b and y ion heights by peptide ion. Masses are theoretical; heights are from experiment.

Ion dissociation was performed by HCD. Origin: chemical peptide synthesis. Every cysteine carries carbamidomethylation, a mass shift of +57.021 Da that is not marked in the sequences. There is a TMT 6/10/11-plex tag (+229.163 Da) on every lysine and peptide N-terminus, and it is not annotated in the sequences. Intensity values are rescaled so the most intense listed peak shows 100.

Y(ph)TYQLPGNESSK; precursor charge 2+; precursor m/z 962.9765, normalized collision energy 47
376.2757 68 y1
463.3078 27 y2
473.1999 100 b1
550.3398 34 y3
574.2476 75 b2
679.3824 9 y4
737.3109 49 b3
850.4468 10 y6
865.3694 57 b4
947.4995 39 y7
978.4535 6 b5

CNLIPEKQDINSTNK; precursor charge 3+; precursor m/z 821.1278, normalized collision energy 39
376.2757 31 y1
390.2009 32 b1
490.3187 17 y2
504.2438 65 b2
591.3663 12 y3
617.3278 100 b3
657.3862 7 b7 2+
678.3984 16 y4
721.4155 5 b8 2+
730.4119 72 b4
753.4380 11 y9 2+
778.9290 39 b9 2+
792.4413 22 y5
817.9594 1 y10 2+
827.4647 25 b5
835.4710 3 b10 2+
866.4857 39 y11 2+
892.4925 4 b11 2+
905.5254 19 y6
923.0277 4 y12 2+
936.0085 1 b12 2+
956.5073 4 b6
979.5698 2 y13 2+
986.5323 1 b13 2+
1020.5523 7 y7
1036.5912 2 y14 2+
1043.5538 2 b14 2+
1148.6108 4 y8
1556.8507 2 b9
1731.9641 2 y11

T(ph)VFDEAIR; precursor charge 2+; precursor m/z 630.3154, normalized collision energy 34
175.1190 72 y1
288.2030 8 y2
359.2401 36 y3
411.1842 25 b1
488.2827 100 y4
510.2526 3 b2
603.3097 14 y5
657.3210 5 b3
750.3781 32 y6
772.3480 21 b4
849.4465 26 y7
901.3906 13 b5
972.4277 17 b6
1085.5117 4 b7

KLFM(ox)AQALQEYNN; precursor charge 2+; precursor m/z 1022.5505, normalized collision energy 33
133.0608 5 y1
247.1037 24 y2
410.1670 11 y3
539.2096 3 y4
587.4281 25 b1
597.3595 57 b6 2+
632.8781 100 b7 2+
667.2682 5 y5
689.4200 65 b8 2+
700.5121 16 b2
753.4493 62 b9 2+
780.3522 2 y6
817.9706 72 b10 2+
847.5806 16 b3
899.5023 10 b11 2+
956.5238 9 b12 2+
994.6160 7 b4
1065.6531 7 b5
1193.7117 15 b6
1264.7488 16 b7
1377.8329 11 b8
1505.8915 4 b9
1634.9340 2 b10

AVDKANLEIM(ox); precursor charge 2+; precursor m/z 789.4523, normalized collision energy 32
166.0532 6 y1
279.1373 5 y2
301.2073 5 b1
400.2757 3 b2
472.3025 3 b5 2+
515.3027 15 b3
529.3240 16 b6 2+
585.8660 18 b7 2+
650.3873 100 b8 2+
706.9293 44 b9 2+
872.5605 1 b4
943.5977 1 b5
1057.6406 2 b6
1063.6019 3 y7
1170.7247 2 b7
1299.7672 4 b8

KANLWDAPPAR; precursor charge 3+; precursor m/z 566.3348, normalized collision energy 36
175.1190 22 y1
220.6344 1 y4 2+
294.2177 4 b1 2+
329.7362 4 b2 2+
343.2088 3 y3
386.7577 30 b3 2+
440.2616 14 y4
443.2997 18 b4 2+
511.2987 67 y5
536.3394 9 b5 2+
587.4281 1 b1
593.8528 100 b6 2+
626.3256 12 y6
629.3714 42 b7 2+
658.4652 1 b2
677.8978 7 b8 2+
761.9427 5 b10 2+
812.4050 10 y7
885.5922 2 b4
925.4890 3 y8
1039.5320 1 y9
1110.5691 3 y10
1186.6985 3 b6
1257.7356 1 b7

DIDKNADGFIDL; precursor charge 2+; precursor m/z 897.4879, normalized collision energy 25
247.1288 1 y2
345.1971 7 b1
360.2129 1 y3
458.2812 2 b2
558.3267 6 b6 2+
573.3082 19 b3
615.8401 100 b7 2+
644.3509 6 b8 2+
717.8851 38 b9 2+
774.4271 55 b10 2+
831.9406 90 b11 2+
1221.6677 7 y9
1230.6731 1 b7
1449.7787 1 y11

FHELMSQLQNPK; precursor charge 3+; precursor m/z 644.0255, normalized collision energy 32
237.1679 12 y2 2+
257.6524 1 b2 2+
294.1894 1 y3 2+
322.1737 16 b3 2+
358.2186 1 y4 2+
376.2757 21 y1
377.2386 2 b1
378.7157 38 b4 2+
444.2360 21 b5 2+
473.3285 100 y2
487.7520 16 b6 2+
514.2975 6 b2
551.7812 40 b7 2+
587.3714 37 y3
608.3233 18 b8 2+
643.3401 16 b3
644.3682 15 y9 2+
672.3526 7 b9 2+
715.4300 23 y4
729.3741 2 b10 2+
756.4242 19 b4
828.5141 9 y5
887.4647 16 b5
974.4967 8 b6
1043.6046 2 y7
1102.5553 9 b7
1215.6394 5 b8
1343.6979 2 b9

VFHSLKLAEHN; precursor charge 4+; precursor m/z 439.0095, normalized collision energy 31
133.0608 35 y1
270.1197 27 y2
307.1866 52 b3 2+
329.2386 32 b1
350.7026 36 b4 2+
390.9182 40 b6 3+
399.1623 5 y3
407.2447 5 b5 2+
426.5770 6 y9 3+
428.6129 33 b7 3+
452.2919 30 b8 3+
470.1994 6 y4
470.7743 23 y6 2+
475.5998 1 y10 3+
476.3070 100 b2
495.3061 45 b9 3+
527.3163 17 y7 2+
540.9924 8 b10 3+
570.8323 40 y8 2+
583.2834 5 y5
585.8736 5 b6 2+
613.3660 6 b3
639.3618 2 y9 2+
642.4156 2 b7 2+
677.9342 5 b8 2+
700.3979 2 b4
742.4555 15 b9 2+

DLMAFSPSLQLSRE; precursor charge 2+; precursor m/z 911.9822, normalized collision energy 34
345.1971 100 b1
391.1936 8 y3
458.2812 54 b2
589.3217 62 b3
632.3362 15 y5
660.3588 54 b4
745.4203 15 y6
807.4272 38 b5
894.4592 54 b6
929.5051 31 y8
1016.5371 23 y9
1078.5441 15 b8
1163.6055 31 y10
1234.6426 38 y11
1319.6866 8 b10
1365.6831 31 y12
1478.7672 31 y13

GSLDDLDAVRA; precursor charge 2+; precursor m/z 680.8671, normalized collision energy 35
246.1561 8 y2
287.1917 10 b1
345.2245 23 y3
374.2237 14 b2
416.2616 100 y4
487.3078 10 b3
531.2885 6 y5
602.3347 41 b4
636.3433 16 b10 2+
644.3726 55 y6
717.3616 74 b5
759.3995 25 y7
830.4457 7 b6
874.4265 3 y8
945.4727 50 b7
987.5106 4 y9
1016.5098 24 b8
1074.5426 3 y10
1115.5781 7 b9

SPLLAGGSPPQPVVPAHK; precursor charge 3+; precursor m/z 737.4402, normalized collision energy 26
257.1710 8 y2 2+
292.6895 2 y3 2+
317.2022 6 b1
341.2159 54 y4 2+
376.2757 8 y1
390.7501 14 y5 2+
488.8107 37 y7 2+
513.3347 9 y2
527.3391 3 b3
584.3718 4 y3
601.3664 4 y9 2+
640.4232 10 b4
649.8928 94 y10 2+
681.4245 100 y4
693.4088 6 y11 2+
711.4603 11 b5
750.4302 3 y13 2+
768.4817 4 b6
780.4929 14 y5
785.9488 2 y14 2+
825.5032 9 b7
879.5613 3 y6
912.5352 82 b8
947.5592 3 y17 2+
976.6141 33 y7
1104.6727 1 y8
1201.7255 7 y9
1234.6993 20 b11
1298.7782 1 y10
1430.8204 2 b13
1529.8889 6 b14